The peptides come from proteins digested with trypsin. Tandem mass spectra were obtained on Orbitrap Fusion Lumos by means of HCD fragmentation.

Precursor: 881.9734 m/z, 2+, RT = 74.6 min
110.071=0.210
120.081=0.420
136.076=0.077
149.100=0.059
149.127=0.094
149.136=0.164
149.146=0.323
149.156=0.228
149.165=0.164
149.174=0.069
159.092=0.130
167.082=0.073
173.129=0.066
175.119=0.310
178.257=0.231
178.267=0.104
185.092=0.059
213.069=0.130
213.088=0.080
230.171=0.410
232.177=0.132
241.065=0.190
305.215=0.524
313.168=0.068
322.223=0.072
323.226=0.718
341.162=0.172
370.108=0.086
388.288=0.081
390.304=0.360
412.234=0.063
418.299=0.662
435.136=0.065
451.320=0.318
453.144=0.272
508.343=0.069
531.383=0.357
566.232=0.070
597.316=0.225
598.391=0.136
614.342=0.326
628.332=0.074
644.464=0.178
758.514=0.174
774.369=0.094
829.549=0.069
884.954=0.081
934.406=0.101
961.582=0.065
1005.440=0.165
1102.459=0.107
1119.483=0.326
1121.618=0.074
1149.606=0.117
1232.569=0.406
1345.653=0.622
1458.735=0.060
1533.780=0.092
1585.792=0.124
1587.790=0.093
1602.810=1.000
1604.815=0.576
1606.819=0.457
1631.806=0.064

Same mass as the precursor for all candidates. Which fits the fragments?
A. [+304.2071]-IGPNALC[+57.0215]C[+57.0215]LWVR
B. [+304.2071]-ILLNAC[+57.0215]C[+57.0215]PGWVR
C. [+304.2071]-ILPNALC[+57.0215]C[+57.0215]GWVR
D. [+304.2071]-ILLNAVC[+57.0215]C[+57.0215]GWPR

The peptide is [+304.2071]-ILLNAC[+57.0215]C[+57.0215]PGWVR (B). For the b and y ions, the match counts are 3 for A, 14 for B, 5 for C and 11 for D.

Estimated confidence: 0.99
Annotated peaks: W immonium (159.09); y1 (175.12); whole tag (305.22); int PGW (341.16); a1 (390.30); b1 (418.30); b2 (531.38); y5-NH3 (597.32); y5 (614.34); b3 (644.46); b4 (758.51); y6 (774.37); b5 (829.55); y7 (934.41); y8 (1005.44); y9-NH3 (1102.46); y9 (1119.48); a7 (1121.62); b7 (1149.61); y10 (1232.57); y11 (1345.65)